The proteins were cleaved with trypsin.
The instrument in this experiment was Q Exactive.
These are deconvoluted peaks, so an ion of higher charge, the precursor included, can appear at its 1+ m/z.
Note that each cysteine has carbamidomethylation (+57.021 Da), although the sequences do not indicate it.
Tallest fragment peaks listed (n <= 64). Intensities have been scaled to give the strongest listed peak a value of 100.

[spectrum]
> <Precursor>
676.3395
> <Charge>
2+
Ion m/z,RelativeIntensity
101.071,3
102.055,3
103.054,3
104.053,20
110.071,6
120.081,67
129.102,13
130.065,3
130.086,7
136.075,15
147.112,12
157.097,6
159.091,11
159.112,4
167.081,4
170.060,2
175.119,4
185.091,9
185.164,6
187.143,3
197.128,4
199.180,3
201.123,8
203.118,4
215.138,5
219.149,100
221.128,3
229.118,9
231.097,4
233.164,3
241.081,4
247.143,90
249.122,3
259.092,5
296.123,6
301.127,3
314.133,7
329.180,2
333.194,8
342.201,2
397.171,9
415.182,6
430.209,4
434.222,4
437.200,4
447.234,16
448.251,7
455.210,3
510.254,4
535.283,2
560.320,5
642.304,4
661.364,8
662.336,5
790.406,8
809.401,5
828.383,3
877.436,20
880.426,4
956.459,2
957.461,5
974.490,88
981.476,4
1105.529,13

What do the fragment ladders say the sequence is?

For precursor m/z 676.3395 and charge 2+: neutral mass 1350.664 Da.

y ladder (C-terminus first), start = water + proton (19.018):
y1 147.112: +128.094 = K
y2 333.194: +186.082 = W
y3 447.234: +114.040 = N
y4 560.320: +113.086 = L/I
y5 661.364: +101.044 = T
y6 790.406: +129.042 = E
y7 877.436: +87.030 = S
y8 974.490: +97.054 = P
y9 1105.529: +131.039 = M
Difference between MH+ and the last y ion: 246.14 = a gap that fits F + V (order open)

Sequence with mass gaps: (246.14 Da)MPSETLNWK. Read L as L or I.

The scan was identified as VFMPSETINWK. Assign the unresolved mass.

The gap of 246.14 is VF, calculated 246.137.
Its calculated mass is 1350.664 Da, and the precursor gives 1350.664.

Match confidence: 0.99
Marked peaks: 102.055 immonium E | 104.053 immonium M | 120.081 immonium F | 129.102 y1-H2O | 130.086 y1-NH3 | 147.112 y1 | 157.097 internal PS-CO | 159.091 immonium W | 167.081 internal PS-H2O | 185.091 internal PS | 187.143 internal TI-CO | 197.128 internal TI-H2O | 215.138 internal TI | 219.149 a2 | 231.097 internal ET | 247.143 b2 | 296.123 internal PSE-H2O | 301.127 internal NW | 314.133 internal PSE | 329.180 internal TIN | 333.194 y2 | 415.182 internal PSET | 430.209 y3-NH3 | 447.234 y3 | 560.320 y4 | 642.304 internal PSETIN | 661.364 y5 | 790.406 y6 | 877.436 y7 | 957.461 y8-NH3 | 974.490 y8 | 1105.529 y9